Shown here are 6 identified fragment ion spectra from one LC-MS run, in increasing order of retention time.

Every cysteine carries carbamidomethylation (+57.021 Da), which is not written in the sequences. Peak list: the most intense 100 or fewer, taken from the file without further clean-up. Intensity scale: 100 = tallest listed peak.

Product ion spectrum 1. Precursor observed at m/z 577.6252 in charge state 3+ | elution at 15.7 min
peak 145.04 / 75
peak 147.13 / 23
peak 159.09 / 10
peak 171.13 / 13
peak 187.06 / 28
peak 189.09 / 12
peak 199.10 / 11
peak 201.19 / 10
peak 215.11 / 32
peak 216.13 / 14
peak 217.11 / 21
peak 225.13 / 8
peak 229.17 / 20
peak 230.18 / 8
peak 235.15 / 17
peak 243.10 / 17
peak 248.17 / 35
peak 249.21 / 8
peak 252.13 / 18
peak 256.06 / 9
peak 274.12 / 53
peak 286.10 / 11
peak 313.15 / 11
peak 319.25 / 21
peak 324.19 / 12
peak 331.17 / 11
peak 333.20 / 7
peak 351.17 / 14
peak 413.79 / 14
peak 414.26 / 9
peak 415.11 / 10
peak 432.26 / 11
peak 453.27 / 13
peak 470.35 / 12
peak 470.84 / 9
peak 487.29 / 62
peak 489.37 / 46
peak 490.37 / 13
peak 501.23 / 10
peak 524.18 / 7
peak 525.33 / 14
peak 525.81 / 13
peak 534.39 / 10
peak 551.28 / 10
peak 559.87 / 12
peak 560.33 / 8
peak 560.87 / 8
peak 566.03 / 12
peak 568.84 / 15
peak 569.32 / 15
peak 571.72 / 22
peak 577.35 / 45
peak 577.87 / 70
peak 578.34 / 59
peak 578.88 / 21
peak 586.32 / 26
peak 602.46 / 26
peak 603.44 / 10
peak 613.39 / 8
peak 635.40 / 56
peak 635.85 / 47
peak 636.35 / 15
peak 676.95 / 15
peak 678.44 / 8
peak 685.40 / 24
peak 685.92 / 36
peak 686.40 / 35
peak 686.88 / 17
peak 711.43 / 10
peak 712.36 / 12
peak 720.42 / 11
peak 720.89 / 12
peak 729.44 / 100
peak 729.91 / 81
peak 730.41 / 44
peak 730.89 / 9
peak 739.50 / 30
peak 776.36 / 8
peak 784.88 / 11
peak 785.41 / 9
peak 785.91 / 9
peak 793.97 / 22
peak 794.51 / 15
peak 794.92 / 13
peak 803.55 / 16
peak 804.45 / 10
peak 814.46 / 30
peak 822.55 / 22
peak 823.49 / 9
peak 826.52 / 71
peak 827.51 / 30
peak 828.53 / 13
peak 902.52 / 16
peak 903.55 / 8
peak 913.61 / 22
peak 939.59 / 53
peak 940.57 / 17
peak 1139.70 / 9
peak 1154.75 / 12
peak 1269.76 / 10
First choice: SGESTDSQISHIGLATK
Confidence: secure, 99%
Also possible: n/a
Precursor mass error: +3.2 ppm
Explained intensity: 40%
Peak labels: y1 = 147.13, y2 = 248.17, y3 = 319.25, y4 = 432.26, y5 = 489.37, y6 = 602.46, y7 = 739.50, y8 = 826.52, y8 2+ = 413.79, y9 = 939.59, y9 2+ = 470.35, y10 2+ = 534.39, y11 = 1154.75, y12 = 1269.76, y12 2+ = 635.40, y13 2+ = 685.92, y14 2+ = 729.44, y15 2+ = 793.97, y16 2+ = 822.55, b2 = 145.04, b3 = 274.12, b9 2+ = 453.27, a4 = 333.20, precursor-H2O 3+ = 571.72, y5 M+1 = 490.37, y6 M+1 = 603.44, y8 M+1 = 827.51, y9 M+1 = 940.57

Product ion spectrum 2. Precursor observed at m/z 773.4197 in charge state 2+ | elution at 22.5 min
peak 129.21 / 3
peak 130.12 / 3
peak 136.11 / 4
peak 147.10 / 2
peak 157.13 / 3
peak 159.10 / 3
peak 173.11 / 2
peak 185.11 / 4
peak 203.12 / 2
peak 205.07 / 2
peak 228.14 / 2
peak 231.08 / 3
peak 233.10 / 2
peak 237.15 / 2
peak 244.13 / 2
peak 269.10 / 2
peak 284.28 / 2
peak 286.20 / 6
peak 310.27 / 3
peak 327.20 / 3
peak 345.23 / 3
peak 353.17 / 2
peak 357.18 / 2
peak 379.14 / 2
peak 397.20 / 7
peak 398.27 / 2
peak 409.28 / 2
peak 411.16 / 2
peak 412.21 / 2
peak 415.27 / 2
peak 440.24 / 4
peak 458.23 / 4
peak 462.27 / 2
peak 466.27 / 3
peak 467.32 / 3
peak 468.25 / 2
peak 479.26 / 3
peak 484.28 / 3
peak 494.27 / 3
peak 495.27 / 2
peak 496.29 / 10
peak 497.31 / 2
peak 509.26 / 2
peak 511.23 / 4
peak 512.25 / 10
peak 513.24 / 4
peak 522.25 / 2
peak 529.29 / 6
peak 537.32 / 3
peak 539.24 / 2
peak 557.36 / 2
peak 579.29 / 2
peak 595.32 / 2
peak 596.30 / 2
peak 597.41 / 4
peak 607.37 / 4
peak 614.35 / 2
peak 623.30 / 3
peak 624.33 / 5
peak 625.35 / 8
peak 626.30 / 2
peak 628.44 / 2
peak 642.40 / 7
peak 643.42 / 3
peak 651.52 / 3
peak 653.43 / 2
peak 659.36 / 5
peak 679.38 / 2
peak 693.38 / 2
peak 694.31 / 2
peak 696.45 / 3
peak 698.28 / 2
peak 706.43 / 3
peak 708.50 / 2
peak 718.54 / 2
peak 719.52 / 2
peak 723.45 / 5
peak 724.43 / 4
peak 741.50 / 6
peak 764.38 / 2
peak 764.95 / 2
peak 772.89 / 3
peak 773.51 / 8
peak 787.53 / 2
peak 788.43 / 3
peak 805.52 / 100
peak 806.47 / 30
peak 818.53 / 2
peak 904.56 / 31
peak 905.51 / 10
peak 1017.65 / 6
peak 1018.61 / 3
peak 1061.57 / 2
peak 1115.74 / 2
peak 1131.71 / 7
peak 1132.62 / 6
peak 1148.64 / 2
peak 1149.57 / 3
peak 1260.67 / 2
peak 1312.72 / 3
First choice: LATENLVPGNQVYK
Confidence: secure, 99%
Also possible: n/a
Precursor mass error: +3.2 ppm
Explained intensity: 63%
Peak labels: y2 = 310.27, y3 = 409.28, y4 = 537.32, y5 = 651.52, y6 = 708.50, y7 = 805.52, y8 = 904.56, y9 = 1017.65, y10 = 1131.71, b2 = 185.11, b3 = 286.20, b4 = 415.27, b5 = 529.29, b6 = 642.40, b7 = 741.50, y1-H2O = 129.21, y7-NH3 = 788.43, b4-H2O = 397.20, b5-H2O = 511.23, b5-NH3 = 512.25, b6-H2O = 624.33, b6-NH3 = 625.35, b7-H2O = 723.45, a2 = 157.13, Y immonium = 136.11, b4-H2O M+1 = 398.27, b5-NH3 M+1 = 513.24, b6-NH3 M+1 = 626.30, b6 M+1 = 643.42, y7 M+1 = 806.47, y8 M+1 = 905.51, y9 M+1 = 1018.61, y10 M+1 = 1132.62

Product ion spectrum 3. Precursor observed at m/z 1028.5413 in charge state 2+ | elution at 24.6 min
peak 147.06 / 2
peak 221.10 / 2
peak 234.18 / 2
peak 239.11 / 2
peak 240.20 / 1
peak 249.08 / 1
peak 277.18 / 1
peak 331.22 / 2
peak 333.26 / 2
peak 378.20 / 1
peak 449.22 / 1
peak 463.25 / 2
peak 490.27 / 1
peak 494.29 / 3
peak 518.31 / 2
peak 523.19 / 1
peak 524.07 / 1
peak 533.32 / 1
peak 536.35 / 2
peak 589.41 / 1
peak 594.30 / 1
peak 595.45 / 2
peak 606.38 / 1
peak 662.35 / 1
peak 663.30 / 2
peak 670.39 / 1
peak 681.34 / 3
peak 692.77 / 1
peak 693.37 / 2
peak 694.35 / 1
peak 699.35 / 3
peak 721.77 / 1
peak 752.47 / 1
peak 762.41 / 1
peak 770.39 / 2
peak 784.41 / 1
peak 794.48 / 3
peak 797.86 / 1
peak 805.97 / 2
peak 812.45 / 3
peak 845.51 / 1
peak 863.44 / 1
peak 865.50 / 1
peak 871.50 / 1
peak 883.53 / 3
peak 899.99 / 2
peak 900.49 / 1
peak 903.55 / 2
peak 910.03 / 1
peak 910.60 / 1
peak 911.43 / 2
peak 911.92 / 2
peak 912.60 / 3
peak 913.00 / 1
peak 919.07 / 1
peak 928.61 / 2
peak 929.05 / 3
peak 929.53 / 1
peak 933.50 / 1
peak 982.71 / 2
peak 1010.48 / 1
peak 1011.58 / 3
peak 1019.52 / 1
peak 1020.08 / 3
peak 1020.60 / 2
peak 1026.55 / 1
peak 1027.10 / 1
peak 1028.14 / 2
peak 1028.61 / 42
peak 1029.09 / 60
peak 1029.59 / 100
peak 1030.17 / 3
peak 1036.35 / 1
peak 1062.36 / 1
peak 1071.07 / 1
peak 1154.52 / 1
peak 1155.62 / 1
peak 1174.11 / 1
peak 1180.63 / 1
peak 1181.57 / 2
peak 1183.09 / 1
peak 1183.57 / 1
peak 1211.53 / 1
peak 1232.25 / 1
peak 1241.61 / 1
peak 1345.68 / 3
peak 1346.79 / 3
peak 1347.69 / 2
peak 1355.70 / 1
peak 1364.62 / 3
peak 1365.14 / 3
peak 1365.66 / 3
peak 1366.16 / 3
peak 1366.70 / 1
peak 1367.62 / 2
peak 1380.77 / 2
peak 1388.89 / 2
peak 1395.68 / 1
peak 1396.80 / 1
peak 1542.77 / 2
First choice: AEGPGSTVGRPSDALQSIVSK
Confidence: secure, 99%
Also possible: n/a
Precursor mass error: +4.1 ppm
Explained intensity: 6%
Peak labels: y1 = 147.06, y2 = 234.18, y3 = 333.26, y5 = 533.32, y8 = 845.51, y19 2+ = 928.61, b8 = 699.35, b10 = 912.60, b13 = 1211.53, b15 = 1395.68, b8-H2O = 681.34, precursor-H2O 2+ = 1019.52, b15 M+1 = 1396.80

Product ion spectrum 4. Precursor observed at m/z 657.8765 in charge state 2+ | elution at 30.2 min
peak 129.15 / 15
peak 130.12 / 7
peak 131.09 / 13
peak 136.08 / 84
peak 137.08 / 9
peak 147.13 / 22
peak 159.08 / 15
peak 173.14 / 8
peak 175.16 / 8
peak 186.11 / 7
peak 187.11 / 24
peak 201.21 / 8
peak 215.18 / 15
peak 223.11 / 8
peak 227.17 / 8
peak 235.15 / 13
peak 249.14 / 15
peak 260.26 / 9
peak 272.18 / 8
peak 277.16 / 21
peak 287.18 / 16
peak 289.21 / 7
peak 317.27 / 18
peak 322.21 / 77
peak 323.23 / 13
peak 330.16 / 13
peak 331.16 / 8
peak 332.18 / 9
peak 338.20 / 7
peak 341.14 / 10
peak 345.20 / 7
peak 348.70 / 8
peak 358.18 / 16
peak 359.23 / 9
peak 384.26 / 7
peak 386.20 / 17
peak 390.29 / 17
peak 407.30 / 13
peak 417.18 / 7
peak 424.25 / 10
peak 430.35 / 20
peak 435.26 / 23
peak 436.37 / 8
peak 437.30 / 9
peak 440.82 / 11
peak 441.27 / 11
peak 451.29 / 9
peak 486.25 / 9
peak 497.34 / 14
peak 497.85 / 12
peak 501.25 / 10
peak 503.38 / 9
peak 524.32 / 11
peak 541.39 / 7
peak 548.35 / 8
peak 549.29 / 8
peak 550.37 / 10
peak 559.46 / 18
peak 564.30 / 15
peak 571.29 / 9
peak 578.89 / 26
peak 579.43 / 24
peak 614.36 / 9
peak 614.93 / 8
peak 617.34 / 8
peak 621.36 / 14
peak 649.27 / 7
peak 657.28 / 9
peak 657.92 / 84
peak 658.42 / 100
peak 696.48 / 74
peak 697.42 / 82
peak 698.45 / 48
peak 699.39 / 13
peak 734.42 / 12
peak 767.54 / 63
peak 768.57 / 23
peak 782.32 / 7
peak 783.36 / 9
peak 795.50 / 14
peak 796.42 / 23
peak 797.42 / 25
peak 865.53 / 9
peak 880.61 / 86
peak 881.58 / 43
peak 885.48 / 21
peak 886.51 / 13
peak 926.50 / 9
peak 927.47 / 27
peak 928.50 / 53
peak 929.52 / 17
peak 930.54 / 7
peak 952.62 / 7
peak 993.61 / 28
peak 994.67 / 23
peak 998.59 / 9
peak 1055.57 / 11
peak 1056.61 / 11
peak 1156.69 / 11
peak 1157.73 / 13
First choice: SAYLLAHEIGLK
Confidence: secure, 99%
Also possible: n/a
Precursor mass error: +3.1 ppm
Explained intensity: 42%
Peak labels: y1 = 147.13, y2 = 260.26, y3 = 317.27, y4 = 430.35, y5 = 559.46, y6 = 696.48, y7 = 767.54, y7 2+ = 384.26, y8 = 880.61, y8 2+ = 440.82, y9 = 993.61, y9 2+ = 497.34, y10 = 1156.69, y10 2+ = 578.89, y11 2+ = 614.36, b2 = 159.08, b3 = 322.21, b4 = 435.26, b5 = 548.35, b8 = 885.48, b9 = 998.59, b10 = 1055.57, y1-H2O = 129.15, y5-H2O = 541.39, b4-H2O = 417.18, a2 = 131.09, a4 = 407.30, Y immonium = 136.08, b4 M+1 = 436.37, y7 M+1 = 768.57, y8 M+1 = 881.58, b8 M+1 = 886.51

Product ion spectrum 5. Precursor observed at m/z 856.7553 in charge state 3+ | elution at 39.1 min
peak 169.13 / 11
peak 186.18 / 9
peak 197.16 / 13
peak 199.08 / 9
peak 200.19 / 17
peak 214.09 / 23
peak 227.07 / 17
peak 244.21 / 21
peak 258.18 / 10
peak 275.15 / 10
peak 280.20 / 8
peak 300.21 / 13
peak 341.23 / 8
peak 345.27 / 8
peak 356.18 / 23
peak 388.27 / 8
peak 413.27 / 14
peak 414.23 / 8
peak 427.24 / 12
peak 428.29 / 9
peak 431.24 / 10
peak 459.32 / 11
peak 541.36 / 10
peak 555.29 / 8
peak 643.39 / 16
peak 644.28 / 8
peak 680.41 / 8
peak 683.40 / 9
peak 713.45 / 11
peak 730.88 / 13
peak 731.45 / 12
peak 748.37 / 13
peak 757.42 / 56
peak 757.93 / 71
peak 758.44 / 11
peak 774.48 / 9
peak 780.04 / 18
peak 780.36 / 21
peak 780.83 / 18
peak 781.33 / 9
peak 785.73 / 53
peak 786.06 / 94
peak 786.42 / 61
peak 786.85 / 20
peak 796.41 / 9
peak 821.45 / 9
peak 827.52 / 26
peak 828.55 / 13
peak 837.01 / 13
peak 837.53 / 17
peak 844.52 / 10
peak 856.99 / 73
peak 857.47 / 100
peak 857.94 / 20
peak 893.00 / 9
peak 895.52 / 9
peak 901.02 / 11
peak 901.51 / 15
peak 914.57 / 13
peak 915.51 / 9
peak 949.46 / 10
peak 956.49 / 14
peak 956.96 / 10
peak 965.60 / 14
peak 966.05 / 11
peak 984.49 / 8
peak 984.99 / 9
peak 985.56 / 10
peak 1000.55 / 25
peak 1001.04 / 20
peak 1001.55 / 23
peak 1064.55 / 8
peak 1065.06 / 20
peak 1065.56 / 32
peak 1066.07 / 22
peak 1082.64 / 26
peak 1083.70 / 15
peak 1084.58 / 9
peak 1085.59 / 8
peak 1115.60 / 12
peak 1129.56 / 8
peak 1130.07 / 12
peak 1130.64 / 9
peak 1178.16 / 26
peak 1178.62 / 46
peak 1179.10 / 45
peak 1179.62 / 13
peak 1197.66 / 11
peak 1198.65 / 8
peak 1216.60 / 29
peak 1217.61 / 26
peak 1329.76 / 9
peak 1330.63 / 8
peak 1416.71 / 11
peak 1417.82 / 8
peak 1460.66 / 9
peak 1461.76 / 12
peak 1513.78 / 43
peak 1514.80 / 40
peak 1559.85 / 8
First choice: VNPEEAQQLVTGTHDEMMVALQK
Confidence: secure, 99%
Also possible: n/a
Precursor mass error: +3.2 ppm
Explained intensity: 20%
Peak labels: y2 = 275.15, y3 = 388.27, y4 = 459.32, y6 2+ = 345.27, y8 = 949.46, y9 = 1064.55, y12 2+ = 680.41, y13 = 1460.66, y13 2+ = 730.88, y14 = 1559.85, y14 2+ = 780.36, y15 2+ = 837.01, y16 2+ = 901.02, y18 2+ = 1000.55, y19 2+ = 1065.06, y20 2+ = 1129.56, y21 2+ = 1178.16, y21 3+ = 786.06, b2 = 214.09, y2-NH3 = 258.18, b2-NH3 = 197.16, a2 = 186.18, y5-NH3 or a5 = 541.36

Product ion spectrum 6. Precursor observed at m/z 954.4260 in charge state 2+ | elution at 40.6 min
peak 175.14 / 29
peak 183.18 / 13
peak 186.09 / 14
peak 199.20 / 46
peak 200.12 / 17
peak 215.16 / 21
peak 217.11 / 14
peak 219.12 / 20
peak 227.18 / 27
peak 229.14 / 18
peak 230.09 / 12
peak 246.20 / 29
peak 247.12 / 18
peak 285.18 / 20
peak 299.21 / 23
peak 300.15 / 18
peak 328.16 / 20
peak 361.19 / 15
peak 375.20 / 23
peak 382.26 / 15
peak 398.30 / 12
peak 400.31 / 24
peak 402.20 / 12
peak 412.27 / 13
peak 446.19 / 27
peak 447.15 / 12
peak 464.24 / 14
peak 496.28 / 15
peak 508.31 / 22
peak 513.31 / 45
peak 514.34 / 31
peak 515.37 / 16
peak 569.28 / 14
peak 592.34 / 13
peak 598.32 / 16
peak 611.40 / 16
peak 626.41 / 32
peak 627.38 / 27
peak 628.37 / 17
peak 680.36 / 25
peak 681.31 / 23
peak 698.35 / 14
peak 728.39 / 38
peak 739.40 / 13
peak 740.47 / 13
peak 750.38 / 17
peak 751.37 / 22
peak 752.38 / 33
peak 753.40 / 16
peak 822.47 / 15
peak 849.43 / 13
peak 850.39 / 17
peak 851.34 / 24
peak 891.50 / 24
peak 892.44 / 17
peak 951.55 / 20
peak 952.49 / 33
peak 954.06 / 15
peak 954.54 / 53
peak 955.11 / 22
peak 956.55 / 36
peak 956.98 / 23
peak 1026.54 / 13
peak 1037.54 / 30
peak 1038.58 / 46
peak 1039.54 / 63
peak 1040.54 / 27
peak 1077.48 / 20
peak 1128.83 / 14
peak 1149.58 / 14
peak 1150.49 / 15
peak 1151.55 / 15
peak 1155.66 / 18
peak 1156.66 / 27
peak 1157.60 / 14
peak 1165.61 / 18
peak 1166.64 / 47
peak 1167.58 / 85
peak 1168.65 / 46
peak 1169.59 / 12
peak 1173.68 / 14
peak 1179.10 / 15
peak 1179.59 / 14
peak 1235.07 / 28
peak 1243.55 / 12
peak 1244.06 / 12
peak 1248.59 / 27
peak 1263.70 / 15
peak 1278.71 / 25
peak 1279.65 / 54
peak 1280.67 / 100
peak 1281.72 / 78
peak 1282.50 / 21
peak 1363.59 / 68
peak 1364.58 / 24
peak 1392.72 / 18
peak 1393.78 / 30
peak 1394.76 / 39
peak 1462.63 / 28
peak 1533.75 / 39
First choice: M(+15.99)VQAVDGNWYGYFADR
Confidence: probable, 90%
Also possible: n/a
Precursor mass error: +3.5 ppm
Explained intensity: 18%
Peak labels: y1 = 175.14, y3 = 361.19, y4 = 508.31, y6 = 728.39, y7 = 891.50, y8 = 1077.48, y10 = 1248.59, y11 = 1363.59, y12 = 1462.63, y13 = 1533.75, b2 = 247.12, b3 = 375.20, b4 = 446.19, b2-H2O = 229.14, a2 = 219.12, y7 M+1 = 892.44, y11 M+1 = 1364.58

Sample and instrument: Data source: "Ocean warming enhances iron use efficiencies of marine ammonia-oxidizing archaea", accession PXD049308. This one is from Nitrosopumilus maritimus SCM1. Digested with trypsin. The instrument used was Orbitrap Fusion. The fragment scans are low resolution (about ±0.5 m/z).